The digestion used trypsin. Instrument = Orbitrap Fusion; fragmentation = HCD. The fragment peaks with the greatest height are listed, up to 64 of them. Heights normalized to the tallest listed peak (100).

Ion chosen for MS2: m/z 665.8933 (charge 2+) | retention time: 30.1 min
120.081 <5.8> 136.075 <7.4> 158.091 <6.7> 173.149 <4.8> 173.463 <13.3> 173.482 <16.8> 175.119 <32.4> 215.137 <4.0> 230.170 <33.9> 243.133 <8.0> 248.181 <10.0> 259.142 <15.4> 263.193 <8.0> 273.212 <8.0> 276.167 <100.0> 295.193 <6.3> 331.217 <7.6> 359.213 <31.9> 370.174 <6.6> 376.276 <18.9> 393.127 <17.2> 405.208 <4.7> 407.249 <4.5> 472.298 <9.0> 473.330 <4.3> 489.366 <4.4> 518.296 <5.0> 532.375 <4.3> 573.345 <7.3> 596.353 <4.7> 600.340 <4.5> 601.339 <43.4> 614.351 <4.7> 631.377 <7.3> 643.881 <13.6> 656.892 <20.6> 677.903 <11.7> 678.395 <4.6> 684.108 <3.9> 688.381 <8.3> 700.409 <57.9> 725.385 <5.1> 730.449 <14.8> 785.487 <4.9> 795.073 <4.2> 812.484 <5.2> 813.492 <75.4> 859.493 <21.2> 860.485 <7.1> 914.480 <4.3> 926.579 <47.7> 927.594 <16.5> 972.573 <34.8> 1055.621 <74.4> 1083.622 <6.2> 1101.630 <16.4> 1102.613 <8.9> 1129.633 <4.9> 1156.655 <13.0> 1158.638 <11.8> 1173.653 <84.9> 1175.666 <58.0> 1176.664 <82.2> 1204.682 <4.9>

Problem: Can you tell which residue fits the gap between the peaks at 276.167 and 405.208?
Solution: A gap of 129.041 fits glutamate (E), residue mass 129.043.

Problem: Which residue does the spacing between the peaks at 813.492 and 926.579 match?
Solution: Gap 113.087: leucine or isoleucine (L/I), residue mass 113.084.

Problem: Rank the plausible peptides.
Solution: (tmt)-ELEVLLETR
Estimated probability: 99%

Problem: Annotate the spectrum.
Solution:
y_1-NH3 158.09
y_1 175.12
internal LE-CO 215.14
intact tag 230.17
internal LE 243.13
y_2-NH3 259.14
y_2 276.17
a_1 331.22
b_1 359.21
y_3 405.21
b_2 472.30
y_4 518.30
a_3 573.35
b_3 601.34
y_5-NH3 614.35
y_5 631.38
p-H2O++ 656.89
b_4 700.41
y_6 730.45
b_5 813.49
y_7 859.49
b_6 926.58
y_8 972.57
b_7 1055.62